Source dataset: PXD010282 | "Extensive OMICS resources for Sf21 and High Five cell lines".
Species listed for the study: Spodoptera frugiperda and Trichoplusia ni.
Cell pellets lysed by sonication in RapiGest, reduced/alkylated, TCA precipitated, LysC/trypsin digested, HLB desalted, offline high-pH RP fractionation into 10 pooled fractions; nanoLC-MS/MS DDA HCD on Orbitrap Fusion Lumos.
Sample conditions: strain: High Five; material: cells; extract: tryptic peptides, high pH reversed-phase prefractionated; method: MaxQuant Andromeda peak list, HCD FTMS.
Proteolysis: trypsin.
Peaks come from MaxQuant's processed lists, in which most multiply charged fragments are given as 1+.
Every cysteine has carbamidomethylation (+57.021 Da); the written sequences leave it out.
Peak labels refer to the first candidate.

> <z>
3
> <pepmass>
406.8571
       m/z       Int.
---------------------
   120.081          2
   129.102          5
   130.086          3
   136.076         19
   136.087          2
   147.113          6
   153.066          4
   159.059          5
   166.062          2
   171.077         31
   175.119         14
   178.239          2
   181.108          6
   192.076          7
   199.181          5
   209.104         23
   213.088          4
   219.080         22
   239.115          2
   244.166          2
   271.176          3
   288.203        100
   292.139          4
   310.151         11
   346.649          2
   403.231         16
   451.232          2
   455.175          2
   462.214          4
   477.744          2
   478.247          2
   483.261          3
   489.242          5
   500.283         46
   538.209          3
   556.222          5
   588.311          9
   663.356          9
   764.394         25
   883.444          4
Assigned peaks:
* 288.203 = y2
* 500.283 = y4
* 764.394 = y6
* 209.104 = internal AH
* 219.080 = a2
* 136.076 = immonium Y
* 403.231 = y3
* 175.119 = y1
* 310.151 = internal AHT
* 663.356 = y5
* 181.108 = internal AH-CO
* 556.222 = b5
* 292.139 = internal AHT-H2O
* 213.088 = internal PD
* 883.444 = y7-H2O
* 483.261 = y4-NH3
* 271.176 = y2-NH3
* 538.209 = b5-H2O
* 455.175 = b4
* 478.247 = y8-H2O^2+i
* 239.115 = internal HT
* 477.744 = y8-H2O^2
* 451.232 = y7^2
Leading candidate: DMAHTYPDLR
Probability: 0.99
Modifications: none | Error: -0.4 ppm | Bond coverage: 7 of 9 | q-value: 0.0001 | Precursor neutral mass: 1217.549 Da | Residues whose order the peaks leave open: D1-A3